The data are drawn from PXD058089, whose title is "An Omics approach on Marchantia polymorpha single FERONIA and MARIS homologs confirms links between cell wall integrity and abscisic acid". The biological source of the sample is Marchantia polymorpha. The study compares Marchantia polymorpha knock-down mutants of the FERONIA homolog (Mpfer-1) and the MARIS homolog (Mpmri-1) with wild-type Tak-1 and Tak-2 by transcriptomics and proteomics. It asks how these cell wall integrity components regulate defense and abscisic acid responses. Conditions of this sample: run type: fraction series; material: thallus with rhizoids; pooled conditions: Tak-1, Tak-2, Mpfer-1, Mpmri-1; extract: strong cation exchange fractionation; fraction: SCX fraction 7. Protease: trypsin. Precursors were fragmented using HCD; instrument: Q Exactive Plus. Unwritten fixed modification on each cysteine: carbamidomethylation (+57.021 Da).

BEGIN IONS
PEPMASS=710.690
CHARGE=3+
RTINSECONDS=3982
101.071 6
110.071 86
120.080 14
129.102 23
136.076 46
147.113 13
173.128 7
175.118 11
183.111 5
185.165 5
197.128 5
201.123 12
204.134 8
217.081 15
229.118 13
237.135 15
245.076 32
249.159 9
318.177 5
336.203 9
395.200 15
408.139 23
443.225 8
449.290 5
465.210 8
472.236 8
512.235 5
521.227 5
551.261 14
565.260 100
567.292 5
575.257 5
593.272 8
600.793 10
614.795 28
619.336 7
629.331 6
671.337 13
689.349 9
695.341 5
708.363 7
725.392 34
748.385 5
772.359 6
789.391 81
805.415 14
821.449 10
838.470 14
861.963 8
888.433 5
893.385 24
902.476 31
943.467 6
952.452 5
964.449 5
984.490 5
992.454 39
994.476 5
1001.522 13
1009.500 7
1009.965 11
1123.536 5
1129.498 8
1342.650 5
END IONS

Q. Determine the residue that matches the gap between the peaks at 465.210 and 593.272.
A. The step is 128.062; glutamine (Q) has residue mass 128.059 and matches it.

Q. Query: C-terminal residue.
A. Lysine (K).

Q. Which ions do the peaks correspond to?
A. 147.113 -> y1 | 204.134 -> y2 | 318.177 -> y3 | 465.210 -> y4 | 593.272 -> y5 | 789.391 -> y7 | 395.200 -> y7 2+ | 902.476 -> y8 | 619.336 -> y11 2+ | 805.415 -> y14 2+ | 861.963 -> y15 2+ | 629.331 -> y16 3+ | 245.076 -> b2 | 408.139 -> b3 | 521.227 -> b4 | 893.385 -> b7 | 992.454 -> b8 | 565.260 -> b9 2+ | 614.795 -> b10 2+ | 671.337 -> b11 2+ | 129.102 -> y1-H2O | 725.392 -> y7-CH4SO | 772.359 -> y7-NH3 | 838.470 -> y8-CH4SO | 443.225 -> y8-NH3 2+ | 217.081 -> a2 | 197.128 -> PV internal | 237.135 -> VH internal | 336.203 -> VHV internal | 472.236 -> KEDV internal | 101.071 -> immonium Q | 110.071 -> immonium H | 136.076 -> immonium Y

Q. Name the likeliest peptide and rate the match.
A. {"DEYLKEDVHVLPVQM[+15.9949]NGK": "99%"}